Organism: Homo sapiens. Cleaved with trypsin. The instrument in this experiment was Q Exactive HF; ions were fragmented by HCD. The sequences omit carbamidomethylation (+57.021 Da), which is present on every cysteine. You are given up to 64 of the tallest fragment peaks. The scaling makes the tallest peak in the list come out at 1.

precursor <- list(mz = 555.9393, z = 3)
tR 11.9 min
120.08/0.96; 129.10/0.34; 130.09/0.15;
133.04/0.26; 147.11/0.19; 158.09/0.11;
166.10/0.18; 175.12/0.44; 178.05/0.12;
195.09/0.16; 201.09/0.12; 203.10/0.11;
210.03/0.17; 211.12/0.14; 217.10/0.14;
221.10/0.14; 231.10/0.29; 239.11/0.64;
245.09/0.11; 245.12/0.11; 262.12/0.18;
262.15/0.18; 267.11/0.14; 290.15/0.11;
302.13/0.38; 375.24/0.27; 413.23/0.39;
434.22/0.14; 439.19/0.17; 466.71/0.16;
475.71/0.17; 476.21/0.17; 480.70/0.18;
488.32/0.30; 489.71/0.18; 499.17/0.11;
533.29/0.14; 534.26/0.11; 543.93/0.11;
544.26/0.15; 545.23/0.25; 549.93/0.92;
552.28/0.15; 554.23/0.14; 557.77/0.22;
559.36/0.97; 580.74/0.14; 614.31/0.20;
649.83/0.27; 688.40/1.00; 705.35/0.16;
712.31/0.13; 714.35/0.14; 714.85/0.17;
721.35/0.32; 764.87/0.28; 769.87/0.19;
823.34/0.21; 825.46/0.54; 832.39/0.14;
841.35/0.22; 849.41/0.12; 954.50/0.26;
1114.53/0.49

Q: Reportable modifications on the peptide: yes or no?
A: Nope.

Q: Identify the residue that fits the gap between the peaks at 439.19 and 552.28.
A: Difference 113.09, in line with leucine or isoleucine (L/I) (residue mass 113.08).

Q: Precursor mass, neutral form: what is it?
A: 1664.796 Da, obtained as 3 × (m/z − 1.00728).

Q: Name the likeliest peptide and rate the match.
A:
1. HTEAICEHEALLSR: 0.99

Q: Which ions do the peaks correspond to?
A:
* 133.04 = imm(C(cam))
* 158.09 = y1-NH3
* 175.12 = y1
* 201.09 = int EA
* 203.10 = int TE-CO
* 211.12 = a2
* 221.10 = b2-H2O
* 231.10 = int TE
* 239.11 = b2
* 245.12 = y2-NH3
* 262.15 = y2
* 267.11 = int EH
* 302.13 = int TEA
* 375.24 = y3
* 413.23 = y7++
* 439.19 = b4
* 480.70 = b8-H2O++
* 488.32 = y4
* 489.71 = b8++
* 534.26 = b5-H2O
* 545.23 = b9-H2O++
* 549.93 = precursor-H2O+++
* 552.28 = b5
* 554.23 = b9++
* 557.77 = y9++
* 559.36 = y5
* 580.74 = b10-H2O++
* 614.31 = y10++
* 649.83 = y11++
* 688.40 = y6
* 705.35 = y12-H2O++
* 712.31 = b6
* 714.35 = y12++
* 714.85 = y12++ M+1
* 764.87 = y13++
* 823.34 = b7-H2O
* 825.46 = y7
* 841.35 = b7
* 954.50 = y8
* 1114.53 = y9